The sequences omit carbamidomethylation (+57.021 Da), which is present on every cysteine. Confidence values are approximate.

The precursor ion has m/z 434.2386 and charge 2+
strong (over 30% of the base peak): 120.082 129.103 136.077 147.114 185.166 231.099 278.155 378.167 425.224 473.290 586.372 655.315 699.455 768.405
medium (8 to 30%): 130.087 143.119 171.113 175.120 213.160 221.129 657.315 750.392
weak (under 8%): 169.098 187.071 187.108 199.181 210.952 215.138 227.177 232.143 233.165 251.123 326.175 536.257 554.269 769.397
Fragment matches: y1 +K at 147.11, y2 +M at 278.16, y3 +F at 425.22, y4 +E at 554.27, y5 +T at 655.32, y6 +L at 768.41, b2 +VL at 213.16, y1-H2O at 129.10, y1-NH3 at 130.09, y4-H2O at 536.26, y6-H2O at 750.39, a2 at 185.17, internal TE at 231.10, internal TEF at 378.17, Imm-F at 120.08
Suggested sequence: VLTEFMK
Assignment confidence: 99%
Modifications: none
Calculated mass: 866.4572 Da
Explained intensity: 67%
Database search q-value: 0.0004
Precursor neutral mass: 866.463 Da
Order taken from the database: none

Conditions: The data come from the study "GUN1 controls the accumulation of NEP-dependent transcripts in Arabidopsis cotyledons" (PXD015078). Sample organism: Arabidopsis thaliana. Recorded for this sample: strain: Col-0; genotype: wild type; material: seedlings (cotyledons); treatment: lincomycin; time: 6 days after sowing; extract: soluble protein fraction. The sample was digested using trypsin. Mass spectrometer used: Q Exactive.